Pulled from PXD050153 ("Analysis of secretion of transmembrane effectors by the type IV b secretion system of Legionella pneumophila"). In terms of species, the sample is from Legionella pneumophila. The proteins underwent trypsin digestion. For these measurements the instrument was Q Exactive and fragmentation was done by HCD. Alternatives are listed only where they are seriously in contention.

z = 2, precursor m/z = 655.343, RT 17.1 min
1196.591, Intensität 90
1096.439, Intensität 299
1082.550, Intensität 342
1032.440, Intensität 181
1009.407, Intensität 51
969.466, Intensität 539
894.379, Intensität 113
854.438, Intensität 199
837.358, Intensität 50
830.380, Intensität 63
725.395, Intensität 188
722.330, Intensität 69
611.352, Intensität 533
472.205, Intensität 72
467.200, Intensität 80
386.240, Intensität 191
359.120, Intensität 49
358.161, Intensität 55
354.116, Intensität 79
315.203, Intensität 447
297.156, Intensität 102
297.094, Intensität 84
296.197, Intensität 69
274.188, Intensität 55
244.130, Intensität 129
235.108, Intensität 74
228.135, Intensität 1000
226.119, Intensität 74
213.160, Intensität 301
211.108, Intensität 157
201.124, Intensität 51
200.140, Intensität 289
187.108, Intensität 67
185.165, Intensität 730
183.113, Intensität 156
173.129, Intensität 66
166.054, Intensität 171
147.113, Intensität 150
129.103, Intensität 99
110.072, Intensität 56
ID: INIDENPQAPAK [secure]
Modifications: none | Formula: C56H92N16O20 | Monoisotopic mass: 1308.6674 Da | Share of listed intensity explained: 61% | Bonds covered: 9 of 11 | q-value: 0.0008 | Source protein: Thioredoxin (trxA, A0A0C9PUY8) | Residues: 59-70 | Neutral mass: 1308.671 Da | Order not fixed by the main ion series: P7-Q8, P10-A11
Fragment ions: b2 228.135, y9 969.466, y6 611.352, y3 315.203, y10 1082.550, a2 200.140, y8 854.438, y4 386.240, y7 725.395, b2-NH3 211.108, y1 147.113, PQA internal 297.156, y1-H2O 129.103, y11 1196.591, PQ internal 226.119, NIDE internal 472.205, IDE internal 358.161, y2-NH3 201.124, DEN internal 359.120